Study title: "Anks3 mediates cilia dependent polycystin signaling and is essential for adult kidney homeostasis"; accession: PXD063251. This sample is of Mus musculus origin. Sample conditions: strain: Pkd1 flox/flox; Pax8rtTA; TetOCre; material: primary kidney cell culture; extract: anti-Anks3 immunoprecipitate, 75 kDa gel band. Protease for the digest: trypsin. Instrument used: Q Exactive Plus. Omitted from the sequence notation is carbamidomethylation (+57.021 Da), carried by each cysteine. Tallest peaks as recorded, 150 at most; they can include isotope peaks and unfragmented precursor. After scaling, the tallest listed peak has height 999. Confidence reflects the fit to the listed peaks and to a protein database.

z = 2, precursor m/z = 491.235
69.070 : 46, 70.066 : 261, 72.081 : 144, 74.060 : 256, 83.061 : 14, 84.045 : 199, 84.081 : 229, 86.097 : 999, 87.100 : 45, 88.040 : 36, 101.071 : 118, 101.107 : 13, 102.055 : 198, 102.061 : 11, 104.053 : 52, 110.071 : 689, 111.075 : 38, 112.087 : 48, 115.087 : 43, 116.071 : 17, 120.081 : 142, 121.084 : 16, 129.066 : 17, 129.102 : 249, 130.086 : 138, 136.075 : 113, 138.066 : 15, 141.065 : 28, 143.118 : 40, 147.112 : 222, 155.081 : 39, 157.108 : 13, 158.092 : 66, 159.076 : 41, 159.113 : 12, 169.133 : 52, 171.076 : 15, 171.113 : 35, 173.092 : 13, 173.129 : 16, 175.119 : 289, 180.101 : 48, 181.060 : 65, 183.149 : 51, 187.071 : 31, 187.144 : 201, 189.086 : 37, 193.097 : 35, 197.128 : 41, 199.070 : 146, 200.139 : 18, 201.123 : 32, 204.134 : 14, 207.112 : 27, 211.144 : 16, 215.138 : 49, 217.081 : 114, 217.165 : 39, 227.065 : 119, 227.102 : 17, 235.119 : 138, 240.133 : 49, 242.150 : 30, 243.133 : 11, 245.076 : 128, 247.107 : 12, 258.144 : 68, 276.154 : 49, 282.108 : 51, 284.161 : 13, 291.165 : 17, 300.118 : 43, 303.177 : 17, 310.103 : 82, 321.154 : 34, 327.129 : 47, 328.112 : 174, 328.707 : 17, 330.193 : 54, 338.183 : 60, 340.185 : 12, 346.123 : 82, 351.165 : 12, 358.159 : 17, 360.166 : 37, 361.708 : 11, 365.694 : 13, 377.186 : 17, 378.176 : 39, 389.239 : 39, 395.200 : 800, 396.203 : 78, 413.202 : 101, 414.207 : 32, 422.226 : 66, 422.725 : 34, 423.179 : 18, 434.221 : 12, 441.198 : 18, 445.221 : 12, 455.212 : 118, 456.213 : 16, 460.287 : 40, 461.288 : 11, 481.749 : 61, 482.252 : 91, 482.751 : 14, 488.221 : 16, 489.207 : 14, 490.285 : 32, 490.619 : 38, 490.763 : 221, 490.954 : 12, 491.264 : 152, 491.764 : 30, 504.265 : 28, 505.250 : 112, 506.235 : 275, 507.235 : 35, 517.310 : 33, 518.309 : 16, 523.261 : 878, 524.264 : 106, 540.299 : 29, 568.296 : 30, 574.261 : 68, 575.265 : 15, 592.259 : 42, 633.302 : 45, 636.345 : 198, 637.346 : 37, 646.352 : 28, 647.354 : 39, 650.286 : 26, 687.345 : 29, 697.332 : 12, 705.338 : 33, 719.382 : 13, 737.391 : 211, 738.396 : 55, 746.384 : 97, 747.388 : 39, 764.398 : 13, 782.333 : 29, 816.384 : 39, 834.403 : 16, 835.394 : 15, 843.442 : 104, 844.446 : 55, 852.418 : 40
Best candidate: EDTIQGYR, 99%
Modified residues: none
Monoisotopic mass: 980.4563 Da
Intensity explained: 51%
Protein match: X-ray repair cross-complementing protein 5 (Xrcc5, P27641)
Taxon: Mus musculus
Precursor neutral mass: 980.455 Da
Order not shown by the fragments: none
Marked peaks: [(74.060, "imm. T"), (84.045, "imm. E-H2O"), (86.097, "imm. L/I"), (87.100, "imm. L/I 13C"), (88.040, "imm. D"), (101.071, "imm. Q"), (102.055, "a1"), (112.087, "imm. R-NH3"), (136.075, "imm. Y"), (157.108, "y1-H2O"), (158.092, "y1-NH3"), (175.119, "y1"), (187.144, "internal-TI-CO"), (197.128, "internal-TI-H2O"), (215.138, "internal-TI"), (217.081, "a2"), (227.065, "b2-H2O"), (242.150, "internal-IQ"), (245.076, "b2"), (321.154, "y2-NH3"), (328.112, "b3-H2O"), (338.183, "y2"), (346.123, "b3"), (378.176, "y3-NH3"), (395.200, "y3"), (396.203, "y3 13C"), (441.198, "b4-H2O"), (505.250, "y4-H2O"), (506.235, "y4-NH3"), (507.235, "y4-NH3 13C"), (523.261, "y4"), (524.264, "y4 13C"), (636.345, "y5"), (637.346, "y5 13C"), (719.382, "y6-H2O"), (737.391, "y6"), (738.396, "y6 13C"), (834.403, "y7-H2O"), (835.394, "y7-NH3"), (852.418, "y7")]